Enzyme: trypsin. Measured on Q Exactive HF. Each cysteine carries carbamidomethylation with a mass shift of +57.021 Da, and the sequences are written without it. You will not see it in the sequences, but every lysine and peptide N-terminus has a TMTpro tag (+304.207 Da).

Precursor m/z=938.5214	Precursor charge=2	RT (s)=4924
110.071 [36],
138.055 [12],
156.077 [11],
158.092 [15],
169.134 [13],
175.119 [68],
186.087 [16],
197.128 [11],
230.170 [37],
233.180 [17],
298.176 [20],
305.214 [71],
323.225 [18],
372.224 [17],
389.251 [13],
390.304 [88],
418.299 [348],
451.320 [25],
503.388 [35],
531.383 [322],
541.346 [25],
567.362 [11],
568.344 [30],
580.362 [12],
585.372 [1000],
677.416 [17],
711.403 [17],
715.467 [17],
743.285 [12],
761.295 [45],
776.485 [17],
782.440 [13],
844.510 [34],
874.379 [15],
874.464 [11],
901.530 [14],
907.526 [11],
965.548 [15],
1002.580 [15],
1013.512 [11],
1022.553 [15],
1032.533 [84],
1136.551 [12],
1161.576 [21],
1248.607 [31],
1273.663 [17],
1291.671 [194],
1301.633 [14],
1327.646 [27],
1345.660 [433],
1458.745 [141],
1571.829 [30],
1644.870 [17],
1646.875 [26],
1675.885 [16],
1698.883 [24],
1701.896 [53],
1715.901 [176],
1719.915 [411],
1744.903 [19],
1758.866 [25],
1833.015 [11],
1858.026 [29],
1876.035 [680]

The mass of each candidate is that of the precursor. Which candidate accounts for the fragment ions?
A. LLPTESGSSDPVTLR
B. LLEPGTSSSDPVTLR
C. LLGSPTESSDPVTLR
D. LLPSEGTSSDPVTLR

Select D (LLPSEGTSSDPVTLR). b and y ions that find a matching peak: 12 for A, 11 for B, 11 for C and 16 for D.

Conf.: 99%
Peak annotations: 585.372 y5, 1876.035 prec, 1345.660 y13, 418.299 b1, 531.383 b2, 1291.671 b10, 1458.745 y14, 390.304 a1, 1032.533 y10, 305.214 cleaved tag, 175.119 y1, 503.388 a2, 844.510 b5, 1248.607 y12, 568.344 y5-NH3, 1327.646 y13-H2O, 1161.576 y11, 298.176 internal LPS, 1273.663 b10-H2O, 715.467 b4, 372.224 y3-NH3, 1002.580 b7, 158.092 y1-NH3, 901.530 b6, 389.251 y3, 169.134 internal PV-CO, 567.362 y5-H2O, 197.128 internal PV, 874.464 y8